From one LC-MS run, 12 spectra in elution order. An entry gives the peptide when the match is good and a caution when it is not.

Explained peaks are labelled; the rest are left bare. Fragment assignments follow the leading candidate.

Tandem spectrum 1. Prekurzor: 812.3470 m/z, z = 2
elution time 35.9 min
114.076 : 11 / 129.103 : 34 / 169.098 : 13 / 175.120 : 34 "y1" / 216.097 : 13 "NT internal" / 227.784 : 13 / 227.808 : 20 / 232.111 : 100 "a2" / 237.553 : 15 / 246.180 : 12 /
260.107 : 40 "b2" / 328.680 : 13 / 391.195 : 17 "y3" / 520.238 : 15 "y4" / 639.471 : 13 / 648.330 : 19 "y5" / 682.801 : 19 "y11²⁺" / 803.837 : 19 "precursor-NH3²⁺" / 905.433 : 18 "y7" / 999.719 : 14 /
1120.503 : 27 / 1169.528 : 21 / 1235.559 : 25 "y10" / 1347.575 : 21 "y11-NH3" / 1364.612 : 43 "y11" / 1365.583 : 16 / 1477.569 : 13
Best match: C(+57.02)VEDNTEQKETDR
Posterior probability: 0.99
Also possible: none
Intensity explained: 62%; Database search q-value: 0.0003; Taxon: Mus musculus; Measured neutral mass: 1622.679 Da

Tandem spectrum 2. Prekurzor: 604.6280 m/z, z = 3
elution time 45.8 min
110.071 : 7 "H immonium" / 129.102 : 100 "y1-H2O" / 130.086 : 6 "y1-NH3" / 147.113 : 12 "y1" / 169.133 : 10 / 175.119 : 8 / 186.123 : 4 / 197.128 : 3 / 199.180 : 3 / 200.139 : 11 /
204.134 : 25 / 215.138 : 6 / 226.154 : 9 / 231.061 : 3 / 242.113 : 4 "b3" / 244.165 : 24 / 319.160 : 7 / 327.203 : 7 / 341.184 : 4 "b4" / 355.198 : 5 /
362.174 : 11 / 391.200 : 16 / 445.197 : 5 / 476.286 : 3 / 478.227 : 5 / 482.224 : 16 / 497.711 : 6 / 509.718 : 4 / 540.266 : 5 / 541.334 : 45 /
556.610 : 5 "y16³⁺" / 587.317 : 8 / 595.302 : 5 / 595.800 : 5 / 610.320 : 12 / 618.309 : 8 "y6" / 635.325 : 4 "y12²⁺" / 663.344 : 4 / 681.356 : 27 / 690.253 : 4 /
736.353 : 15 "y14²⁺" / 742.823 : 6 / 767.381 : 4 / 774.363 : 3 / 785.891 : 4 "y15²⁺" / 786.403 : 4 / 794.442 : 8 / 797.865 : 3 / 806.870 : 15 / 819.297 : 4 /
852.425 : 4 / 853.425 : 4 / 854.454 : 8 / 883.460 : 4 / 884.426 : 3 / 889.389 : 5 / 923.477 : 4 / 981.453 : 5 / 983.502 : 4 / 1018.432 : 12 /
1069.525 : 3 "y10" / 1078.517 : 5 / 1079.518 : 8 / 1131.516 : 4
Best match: SGPVSDSLGKEHPASSEK
Posterior probability: 0.90
Also possible: none
Intensity explained: 29%; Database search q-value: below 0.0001; Taxon: Mus musculus; Measured neutral mass: 1810.862 Da

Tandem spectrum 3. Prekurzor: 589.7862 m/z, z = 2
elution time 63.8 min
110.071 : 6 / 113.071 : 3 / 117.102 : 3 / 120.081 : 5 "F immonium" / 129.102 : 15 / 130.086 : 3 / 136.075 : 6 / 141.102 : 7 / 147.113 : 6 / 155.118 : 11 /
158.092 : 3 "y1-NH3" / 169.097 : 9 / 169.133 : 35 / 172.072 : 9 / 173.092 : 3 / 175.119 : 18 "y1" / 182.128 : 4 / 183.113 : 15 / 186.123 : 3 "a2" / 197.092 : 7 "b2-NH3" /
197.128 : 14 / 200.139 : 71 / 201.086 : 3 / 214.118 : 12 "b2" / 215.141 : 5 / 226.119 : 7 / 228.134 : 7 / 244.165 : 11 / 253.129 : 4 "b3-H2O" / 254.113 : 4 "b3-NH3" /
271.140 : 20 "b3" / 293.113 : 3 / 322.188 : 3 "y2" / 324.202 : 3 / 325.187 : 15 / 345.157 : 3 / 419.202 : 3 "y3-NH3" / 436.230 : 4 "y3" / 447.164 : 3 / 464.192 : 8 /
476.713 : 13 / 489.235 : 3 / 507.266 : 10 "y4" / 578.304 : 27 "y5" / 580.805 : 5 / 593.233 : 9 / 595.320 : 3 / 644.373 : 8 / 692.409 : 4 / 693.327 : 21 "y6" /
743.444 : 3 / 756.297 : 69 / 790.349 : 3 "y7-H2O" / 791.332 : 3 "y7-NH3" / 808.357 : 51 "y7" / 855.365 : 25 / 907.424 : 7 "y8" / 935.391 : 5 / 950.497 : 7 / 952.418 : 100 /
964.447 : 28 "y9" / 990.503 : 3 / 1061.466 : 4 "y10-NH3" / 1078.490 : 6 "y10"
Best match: VNGVDDAANFR selected as M+1
Posterior probability: 0.90
Also possible: none
Intensity explained: 31%; Measured neutral mass: 1177.558 Da (M+1 peak)
Probably mixed in: NIPVYEC(+57.02)ER [z=2] - 228.134 b2; 325.187 b3; 464.192 y3; 593.233 y4; 756.297 y5; 855.365 y6; 952.418 y7

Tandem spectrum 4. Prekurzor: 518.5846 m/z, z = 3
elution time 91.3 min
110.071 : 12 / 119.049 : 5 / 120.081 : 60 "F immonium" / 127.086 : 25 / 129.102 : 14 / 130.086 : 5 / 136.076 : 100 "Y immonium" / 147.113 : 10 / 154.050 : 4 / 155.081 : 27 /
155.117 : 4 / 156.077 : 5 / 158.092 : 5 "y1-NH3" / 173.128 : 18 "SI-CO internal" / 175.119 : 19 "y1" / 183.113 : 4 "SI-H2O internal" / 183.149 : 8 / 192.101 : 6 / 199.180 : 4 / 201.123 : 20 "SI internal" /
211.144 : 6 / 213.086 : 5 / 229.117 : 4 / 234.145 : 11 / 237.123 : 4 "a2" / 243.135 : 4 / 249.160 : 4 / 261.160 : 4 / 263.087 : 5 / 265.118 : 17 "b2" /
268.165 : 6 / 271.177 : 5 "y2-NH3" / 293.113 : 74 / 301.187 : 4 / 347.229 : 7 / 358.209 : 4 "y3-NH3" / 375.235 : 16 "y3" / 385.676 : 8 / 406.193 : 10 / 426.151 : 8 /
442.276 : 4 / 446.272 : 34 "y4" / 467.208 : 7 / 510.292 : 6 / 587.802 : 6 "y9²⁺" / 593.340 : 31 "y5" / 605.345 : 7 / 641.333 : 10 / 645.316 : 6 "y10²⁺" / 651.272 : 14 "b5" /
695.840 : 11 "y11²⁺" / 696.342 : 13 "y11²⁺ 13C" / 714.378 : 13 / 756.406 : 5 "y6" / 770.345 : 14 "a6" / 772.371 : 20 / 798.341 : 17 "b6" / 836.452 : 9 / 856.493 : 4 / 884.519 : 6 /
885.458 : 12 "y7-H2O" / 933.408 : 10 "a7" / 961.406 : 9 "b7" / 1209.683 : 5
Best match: YTDRDFYFASIR
Posterior probability: 0.99
Also possible: none
Intensity explained: 54%; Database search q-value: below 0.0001; Taxon: Mus musculus; Measured neutral mass: 1552.732 Da

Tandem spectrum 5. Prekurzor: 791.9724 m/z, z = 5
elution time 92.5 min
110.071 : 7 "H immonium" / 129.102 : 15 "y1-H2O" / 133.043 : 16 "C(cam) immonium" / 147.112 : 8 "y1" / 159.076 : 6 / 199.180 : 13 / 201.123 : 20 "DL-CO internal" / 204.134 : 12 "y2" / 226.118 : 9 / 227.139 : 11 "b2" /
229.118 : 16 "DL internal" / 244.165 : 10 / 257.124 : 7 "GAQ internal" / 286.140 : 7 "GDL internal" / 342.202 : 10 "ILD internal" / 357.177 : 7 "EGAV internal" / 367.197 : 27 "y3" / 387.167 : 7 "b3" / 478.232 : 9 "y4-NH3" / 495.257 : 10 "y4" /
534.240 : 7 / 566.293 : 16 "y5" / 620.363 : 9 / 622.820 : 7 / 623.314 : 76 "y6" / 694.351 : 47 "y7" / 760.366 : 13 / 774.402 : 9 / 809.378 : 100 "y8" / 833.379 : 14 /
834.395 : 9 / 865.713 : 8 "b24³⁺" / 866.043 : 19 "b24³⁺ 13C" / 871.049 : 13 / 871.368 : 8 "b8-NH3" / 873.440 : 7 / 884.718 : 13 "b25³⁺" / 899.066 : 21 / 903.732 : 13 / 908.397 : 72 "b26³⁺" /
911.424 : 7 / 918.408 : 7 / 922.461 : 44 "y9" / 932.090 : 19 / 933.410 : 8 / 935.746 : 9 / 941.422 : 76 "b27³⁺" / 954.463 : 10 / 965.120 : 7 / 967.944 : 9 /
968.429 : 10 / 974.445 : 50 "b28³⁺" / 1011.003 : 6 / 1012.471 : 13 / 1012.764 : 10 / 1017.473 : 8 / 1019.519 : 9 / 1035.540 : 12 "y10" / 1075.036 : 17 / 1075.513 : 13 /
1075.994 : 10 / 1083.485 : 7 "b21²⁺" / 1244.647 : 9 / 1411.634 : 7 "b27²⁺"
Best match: (+42.01)-ALC(+57.02)NGDSKPENAGGDLKDGSHHYEGAVVILDAGAQYGK
Posterior probability: 0.90
Also possible: none
Intensity explained: 68%; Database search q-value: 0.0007; Taxon: Mus musculus; Measured neutral mass: 3954.826 Da

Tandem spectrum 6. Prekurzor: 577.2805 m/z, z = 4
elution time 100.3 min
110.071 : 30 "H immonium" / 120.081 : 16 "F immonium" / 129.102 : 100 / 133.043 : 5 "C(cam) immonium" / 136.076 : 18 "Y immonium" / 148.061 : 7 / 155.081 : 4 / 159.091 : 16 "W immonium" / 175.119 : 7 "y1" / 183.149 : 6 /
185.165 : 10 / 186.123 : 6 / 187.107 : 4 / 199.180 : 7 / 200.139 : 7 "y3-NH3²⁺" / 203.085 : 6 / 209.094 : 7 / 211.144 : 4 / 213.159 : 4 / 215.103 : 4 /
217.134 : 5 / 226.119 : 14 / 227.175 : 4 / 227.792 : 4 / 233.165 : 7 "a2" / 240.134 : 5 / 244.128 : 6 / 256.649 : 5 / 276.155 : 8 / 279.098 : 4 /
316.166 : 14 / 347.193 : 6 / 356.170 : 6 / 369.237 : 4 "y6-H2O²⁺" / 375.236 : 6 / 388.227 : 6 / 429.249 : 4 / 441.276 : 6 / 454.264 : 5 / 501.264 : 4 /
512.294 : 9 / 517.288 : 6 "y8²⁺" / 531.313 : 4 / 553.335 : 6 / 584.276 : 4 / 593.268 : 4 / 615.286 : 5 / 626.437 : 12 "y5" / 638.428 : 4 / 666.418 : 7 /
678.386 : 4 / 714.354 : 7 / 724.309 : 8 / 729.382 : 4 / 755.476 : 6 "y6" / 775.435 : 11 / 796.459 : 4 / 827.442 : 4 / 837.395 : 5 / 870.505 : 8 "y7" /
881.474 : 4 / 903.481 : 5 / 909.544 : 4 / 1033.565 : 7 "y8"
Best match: LFHEDGEC(+57.02)WVYDEPLLKR
Posterior probability: 0.90
Also possible: none
Intensity explained: 28%; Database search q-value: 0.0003; Taxon: Mus musculus; Measured neutral mass: 2305.093 Da
Probably mixed in: MALLMAEMSR [z=2] - 203.085 b2; 316.166 b3; 593.268 y5; 724.309 y6; 837.395 y7

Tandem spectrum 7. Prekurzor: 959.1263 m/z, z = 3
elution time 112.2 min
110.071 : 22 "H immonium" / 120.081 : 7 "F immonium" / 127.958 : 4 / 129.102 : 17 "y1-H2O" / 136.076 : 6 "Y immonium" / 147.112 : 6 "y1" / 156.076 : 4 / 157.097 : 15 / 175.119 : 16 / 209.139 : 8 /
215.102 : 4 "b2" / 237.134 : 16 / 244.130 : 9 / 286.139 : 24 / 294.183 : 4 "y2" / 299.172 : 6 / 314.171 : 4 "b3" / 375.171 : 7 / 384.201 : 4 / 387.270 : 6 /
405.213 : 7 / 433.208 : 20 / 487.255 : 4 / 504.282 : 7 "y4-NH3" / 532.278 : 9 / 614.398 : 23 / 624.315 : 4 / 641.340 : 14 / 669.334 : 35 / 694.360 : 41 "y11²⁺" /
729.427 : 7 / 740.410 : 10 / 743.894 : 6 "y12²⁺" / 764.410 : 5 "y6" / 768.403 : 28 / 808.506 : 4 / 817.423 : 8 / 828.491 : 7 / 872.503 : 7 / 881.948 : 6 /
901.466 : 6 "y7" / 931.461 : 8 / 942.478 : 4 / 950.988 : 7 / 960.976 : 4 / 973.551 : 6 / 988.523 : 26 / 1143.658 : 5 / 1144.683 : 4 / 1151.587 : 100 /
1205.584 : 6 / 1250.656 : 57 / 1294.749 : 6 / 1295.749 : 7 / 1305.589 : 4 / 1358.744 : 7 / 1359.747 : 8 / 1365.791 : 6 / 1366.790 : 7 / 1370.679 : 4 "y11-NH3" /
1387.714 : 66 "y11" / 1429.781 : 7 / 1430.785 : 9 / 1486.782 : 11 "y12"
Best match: VDVYTTHC(+57.02)PAGTSVQNMLHWGQVFK
Posterior probability: 0.90
Also possible: none
Intensity explained: 26%; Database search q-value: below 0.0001; Taxon: Mus musculus; Measured neutral mass: 2874.357 Da
Probably mixed in: SVGMIAGGTGITPM(+15.99)LQVIR [z=2] - 175.119 y1; 244.130 b3; 375.171 b4; 387.270 y3; 872.503 y7; 973.551 y8; 1143.658 y10; 1358.744 y13; 1429.781 y14

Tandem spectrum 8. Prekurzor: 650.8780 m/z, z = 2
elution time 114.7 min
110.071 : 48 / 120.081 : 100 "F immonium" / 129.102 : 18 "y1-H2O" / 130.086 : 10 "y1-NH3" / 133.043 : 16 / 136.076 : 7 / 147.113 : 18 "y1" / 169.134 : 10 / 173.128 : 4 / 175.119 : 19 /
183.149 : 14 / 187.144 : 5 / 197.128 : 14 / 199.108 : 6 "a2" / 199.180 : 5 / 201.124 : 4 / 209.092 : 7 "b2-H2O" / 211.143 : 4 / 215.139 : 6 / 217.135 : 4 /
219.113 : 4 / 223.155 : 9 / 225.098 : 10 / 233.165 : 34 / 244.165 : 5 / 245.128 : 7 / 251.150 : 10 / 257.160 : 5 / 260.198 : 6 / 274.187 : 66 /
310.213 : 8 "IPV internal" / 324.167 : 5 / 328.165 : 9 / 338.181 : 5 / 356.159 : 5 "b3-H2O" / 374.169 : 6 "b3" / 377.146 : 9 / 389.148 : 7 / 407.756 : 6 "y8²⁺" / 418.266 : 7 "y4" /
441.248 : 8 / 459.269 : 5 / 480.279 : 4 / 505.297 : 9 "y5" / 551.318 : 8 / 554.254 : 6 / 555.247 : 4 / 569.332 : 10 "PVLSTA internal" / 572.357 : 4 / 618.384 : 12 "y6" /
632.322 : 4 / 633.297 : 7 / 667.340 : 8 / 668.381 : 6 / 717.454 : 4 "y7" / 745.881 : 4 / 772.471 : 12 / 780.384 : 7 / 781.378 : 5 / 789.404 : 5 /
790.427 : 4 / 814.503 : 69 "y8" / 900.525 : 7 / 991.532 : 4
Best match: EPFIPVLSTAVK
Posterior probability: 0.99
Also possible: none
Intensity explained: 39%; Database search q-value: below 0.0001; Taxon: Mus musculus; Measured neutral mass: 1299.741 Da

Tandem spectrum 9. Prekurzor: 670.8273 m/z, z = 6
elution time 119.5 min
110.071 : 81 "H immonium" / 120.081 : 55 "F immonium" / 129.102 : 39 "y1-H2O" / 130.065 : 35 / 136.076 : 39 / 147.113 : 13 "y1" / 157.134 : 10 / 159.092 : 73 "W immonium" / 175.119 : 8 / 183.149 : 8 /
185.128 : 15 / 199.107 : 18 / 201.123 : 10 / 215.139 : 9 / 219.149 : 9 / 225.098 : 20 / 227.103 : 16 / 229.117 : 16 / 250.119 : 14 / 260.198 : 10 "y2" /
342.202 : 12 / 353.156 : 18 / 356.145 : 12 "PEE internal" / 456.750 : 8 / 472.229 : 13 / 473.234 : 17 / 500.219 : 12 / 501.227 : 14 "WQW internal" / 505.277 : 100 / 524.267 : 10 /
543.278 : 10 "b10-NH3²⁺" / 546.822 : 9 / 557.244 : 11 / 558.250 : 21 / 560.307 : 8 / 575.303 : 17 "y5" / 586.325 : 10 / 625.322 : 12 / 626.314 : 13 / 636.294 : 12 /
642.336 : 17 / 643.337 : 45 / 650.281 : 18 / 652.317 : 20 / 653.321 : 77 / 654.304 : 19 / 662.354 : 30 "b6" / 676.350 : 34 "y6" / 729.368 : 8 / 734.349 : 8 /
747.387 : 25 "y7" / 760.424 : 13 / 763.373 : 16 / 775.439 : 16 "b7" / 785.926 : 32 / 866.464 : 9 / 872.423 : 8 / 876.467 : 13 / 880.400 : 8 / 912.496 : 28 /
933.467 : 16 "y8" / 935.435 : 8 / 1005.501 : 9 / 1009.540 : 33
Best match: FKETGVITPEEFVAAGDHLVHHC(+57.02)PTWQWATGEELK
Posterior probability: 0.90
Also possible: none
Intensity explained: 33%; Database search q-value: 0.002; Taxon: Mus musculus; Measured neutral mass: 4018.920 Da

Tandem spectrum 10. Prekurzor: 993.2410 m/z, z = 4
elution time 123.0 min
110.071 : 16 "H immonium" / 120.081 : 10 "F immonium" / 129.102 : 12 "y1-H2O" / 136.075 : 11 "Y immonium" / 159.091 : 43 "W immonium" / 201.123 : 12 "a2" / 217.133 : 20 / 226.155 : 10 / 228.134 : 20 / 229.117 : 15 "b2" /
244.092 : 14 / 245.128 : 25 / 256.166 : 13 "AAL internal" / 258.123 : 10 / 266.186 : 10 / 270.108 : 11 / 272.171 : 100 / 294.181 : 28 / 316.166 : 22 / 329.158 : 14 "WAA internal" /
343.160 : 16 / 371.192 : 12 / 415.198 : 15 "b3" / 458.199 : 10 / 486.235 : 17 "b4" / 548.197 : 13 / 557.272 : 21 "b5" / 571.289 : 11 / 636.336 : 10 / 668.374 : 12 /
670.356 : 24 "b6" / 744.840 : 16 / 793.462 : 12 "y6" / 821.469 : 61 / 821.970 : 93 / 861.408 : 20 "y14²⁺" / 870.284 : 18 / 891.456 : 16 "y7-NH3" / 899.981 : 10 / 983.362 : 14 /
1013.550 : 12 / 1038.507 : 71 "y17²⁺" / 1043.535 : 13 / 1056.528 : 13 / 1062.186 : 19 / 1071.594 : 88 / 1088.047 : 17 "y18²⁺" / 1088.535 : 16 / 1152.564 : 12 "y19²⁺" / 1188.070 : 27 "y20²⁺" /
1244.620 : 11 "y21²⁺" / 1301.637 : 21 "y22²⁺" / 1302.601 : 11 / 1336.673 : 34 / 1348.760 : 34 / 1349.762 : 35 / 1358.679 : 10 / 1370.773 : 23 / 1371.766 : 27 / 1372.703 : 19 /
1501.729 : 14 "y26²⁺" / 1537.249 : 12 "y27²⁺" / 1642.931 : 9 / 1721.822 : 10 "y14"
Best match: VEWAALVQAADTLNLAEVPKEPTEGYEHDETFLRK
Posterior probability: 0.90
Also possible: none
Intensity explained: 33%; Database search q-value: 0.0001; Taxon: Mus musculus; Measured neutral mass: 3968.935 Da

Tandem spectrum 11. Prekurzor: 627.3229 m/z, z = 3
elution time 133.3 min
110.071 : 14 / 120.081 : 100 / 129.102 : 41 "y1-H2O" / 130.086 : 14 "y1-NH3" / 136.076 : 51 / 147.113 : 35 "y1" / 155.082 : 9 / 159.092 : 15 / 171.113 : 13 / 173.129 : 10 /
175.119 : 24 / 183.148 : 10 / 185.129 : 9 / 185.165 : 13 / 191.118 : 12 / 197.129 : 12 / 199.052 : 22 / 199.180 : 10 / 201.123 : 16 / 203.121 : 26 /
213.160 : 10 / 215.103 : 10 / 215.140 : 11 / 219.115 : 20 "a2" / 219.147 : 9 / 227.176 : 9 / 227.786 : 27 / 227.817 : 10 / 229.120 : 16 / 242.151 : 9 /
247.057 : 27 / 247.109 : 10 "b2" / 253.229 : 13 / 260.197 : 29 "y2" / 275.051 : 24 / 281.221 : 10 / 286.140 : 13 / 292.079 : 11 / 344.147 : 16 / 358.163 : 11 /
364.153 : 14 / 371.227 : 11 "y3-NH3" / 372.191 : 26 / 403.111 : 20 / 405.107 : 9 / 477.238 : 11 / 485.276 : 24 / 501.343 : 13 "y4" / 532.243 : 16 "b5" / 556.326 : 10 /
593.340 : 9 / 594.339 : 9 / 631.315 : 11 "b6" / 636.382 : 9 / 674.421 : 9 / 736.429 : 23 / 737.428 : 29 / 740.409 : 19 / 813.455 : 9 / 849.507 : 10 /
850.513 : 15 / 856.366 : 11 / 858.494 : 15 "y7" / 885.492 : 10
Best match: M(+15.99)VVDAVMM(+15.99)LDELLQLK
Posterior probability: 0.50
Also possible: M(+15.99)VVDAVM(+15.99)MLDELLQLK 0.40
Taxon: Mus musculus; Measured neutral mass: 1878.947 Da

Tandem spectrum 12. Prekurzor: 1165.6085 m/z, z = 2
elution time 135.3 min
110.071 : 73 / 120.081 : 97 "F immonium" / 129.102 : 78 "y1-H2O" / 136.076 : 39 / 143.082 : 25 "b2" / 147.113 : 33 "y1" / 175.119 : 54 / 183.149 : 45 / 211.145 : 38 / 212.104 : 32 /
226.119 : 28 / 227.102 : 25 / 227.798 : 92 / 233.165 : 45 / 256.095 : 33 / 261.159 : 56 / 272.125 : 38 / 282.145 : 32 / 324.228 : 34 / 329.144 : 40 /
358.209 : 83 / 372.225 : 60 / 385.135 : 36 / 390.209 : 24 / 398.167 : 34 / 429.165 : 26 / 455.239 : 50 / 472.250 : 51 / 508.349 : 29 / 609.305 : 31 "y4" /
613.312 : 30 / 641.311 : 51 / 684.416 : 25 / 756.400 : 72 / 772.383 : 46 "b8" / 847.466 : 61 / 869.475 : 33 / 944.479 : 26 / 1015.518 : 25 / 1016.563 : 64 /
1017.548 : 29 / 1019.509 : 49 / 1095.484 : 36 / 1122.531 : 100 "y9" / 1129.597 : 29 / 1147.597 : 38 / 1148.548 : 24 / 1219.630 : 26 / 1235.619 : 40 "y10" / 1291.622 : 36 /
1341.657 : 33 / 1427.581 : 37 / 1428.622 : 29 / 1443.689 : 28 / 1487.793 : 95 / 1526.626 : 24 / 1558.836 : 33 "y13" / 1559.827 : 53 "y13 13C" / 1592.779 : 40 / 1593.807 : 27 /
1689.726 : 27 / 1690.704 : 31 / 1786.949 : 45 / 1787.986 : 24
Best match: AALDSSNLPLLLPGVEMEFWK
Posterior probability: 0.90
Also possible: none
Intensity explained: 20%; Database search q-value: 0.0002; Taxon: Mus musculus; Measured neutral mass: 2329.202 Da

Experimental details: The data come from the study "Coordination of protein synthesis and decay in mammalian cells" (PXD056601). The sample was sourced from Mus musculus. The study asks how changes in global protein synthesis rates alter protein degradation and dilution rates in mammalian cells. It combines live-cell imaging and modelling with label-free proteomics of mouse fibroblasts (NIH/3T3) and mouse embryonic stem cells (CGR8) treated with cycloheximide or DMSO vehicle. The digestion used trypsin. Spectra were acquired by HCD fragmentation; the instrument was Orbitrap Exploris 480.